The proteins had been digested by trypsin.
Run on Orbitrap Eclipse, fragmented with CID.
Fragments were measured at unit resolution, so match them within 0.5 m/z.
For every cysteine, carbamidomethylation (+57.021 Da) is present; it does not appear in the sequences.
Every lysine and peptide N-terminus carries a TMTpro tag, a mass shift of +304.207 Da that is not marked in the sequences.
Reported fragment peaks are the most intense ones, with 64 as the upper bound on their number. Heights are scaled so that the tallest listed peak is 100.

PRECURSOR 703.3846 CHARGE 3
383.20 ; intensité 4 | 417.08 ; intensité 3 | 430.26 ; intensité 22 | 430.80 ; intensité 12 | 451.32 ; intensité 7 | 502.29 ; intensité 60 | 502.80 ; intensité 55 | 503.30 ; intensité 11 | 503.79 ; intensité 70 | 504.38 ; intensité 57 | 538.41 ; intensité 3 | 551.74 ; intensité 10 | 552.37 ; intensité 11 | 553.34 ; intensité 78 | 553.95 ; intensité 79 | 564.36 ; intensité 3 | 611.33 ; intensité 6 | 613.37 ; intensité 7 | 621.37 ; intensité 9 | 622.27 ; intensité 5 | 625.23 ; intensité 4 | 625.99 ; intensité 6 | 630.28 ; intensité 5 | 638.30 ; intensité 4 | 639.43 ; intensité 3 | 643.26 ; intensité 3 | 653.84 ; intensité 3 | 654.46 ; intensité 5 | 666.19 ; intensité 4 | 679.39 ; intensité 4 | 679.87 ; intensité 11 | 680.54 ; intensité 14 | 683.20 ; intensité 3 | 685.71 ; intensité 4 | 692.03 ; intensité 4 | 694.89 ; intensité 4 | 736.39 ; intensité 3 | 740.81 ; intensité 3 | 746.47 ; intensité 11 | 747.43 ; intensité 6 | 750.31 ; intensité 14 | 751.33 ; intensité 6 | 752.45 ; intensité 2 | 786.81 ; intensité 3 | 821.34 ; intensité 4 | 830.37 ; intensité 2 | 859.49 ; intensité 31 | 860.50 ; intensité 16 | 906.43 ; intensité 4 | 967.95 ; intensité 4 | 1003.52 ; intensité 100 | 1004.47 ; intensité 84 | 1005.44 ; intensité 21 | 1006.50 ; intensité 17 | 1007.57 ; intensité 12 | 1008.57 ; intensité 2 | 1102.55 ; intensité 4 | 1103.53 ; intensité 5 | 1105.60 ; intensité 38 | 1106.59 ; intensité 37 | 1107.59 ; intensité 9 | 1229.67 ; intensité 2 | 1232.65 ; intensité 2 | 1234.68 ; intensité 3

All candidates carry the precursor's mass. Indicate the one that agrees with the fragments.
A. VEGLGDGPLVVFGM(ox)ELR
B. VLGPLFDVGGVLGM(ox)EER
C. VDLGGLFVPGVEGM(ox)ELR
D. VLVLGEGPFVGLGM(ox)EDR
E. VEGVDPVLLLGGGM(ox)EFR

C

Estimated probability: 99%
Ions assigned: 417.08 y3 +ELR; 564.36 y4 +M(ox); 621.37 y5 +G; 750.31 y6 +E; 906.43 y8 +GV; 1003.52 y9 +P; 502.29 y9++; 1102.55 y10 +V; 551.74 y10++; 625.23 y11++ +F; 746.47 b5; 859.49 b6 +L; 430.26 b6++; 503.79 b7++ +F; 1105.60 b8 +V; 553.34 b8++; 679.87 b11++ +PGV; 622.27 y5 isotope; 747.43 b5 isotope; 751.33 y6 isotope; 860.50 b6 isotope